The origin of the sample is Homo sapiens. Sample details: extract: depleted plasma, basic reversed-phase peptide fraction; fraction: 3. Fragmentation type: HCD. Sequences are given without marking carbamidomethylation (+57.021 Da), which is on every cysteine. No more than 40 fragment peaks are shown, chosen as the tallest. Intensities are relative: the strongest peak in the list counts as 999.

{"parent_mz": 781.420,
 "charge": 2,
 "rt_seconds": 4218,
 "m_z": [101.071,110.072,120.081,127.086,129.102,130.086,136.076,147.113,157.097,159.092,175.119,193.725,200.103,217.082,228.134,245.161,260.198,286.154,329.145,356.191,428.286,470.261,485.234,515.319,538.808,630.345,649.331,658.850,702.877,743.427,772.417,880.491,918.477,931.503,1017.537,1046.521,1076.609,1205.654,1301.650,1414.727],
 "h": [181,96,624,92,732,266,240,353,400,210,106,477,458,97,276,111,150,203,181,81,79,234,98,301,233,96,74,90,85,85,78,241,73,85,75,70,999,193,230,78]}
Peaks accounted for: 101.071 (imm(Q)) | 110.072 (imm(H)) | 129.102 (a2) | 130.086 (y1-NH3) | 147.113 (y1) | 157.097 (b2) | 200.103 (int. AQ) | 228.134 (b3) | 260.198 (y2) | 329.145 (int. AQE) | 356.191 (b4) | 428.286 (y4) | 485.234 (b5) | 515.319 (y5) | 538.808 (y10++) | 630.345 (y6) | 649.331 (int. PVHLDS) | 658.850 (y12-NH3++) | 702.877 (y13++) | 743.427 (y7) | 772.417 (prec-NH3++) | 880.491 (y8) | 931.503 (b9) | 1046.521 (b10) | 1076.609 (y10) | 1205.654 (y11) | 1301.650 (b13) | 1414.727 (b14)
Proposed peptide: GVAQEPVHLDSPAIK as its M+1 isotope (good, 90%)
Modifications: none | Molecular formula: C69H113N19O22 | Monoisotopic mass: 1559.8308 Da | Share of listed intensity explained: 71% | Protein match: Alpha-1B-glycoprotein (A1BG, P04217) | Position in protein: 64-78 | Protein's organism: Homo sapiens | Observed mass: 1560.825 Da (M+1 peak)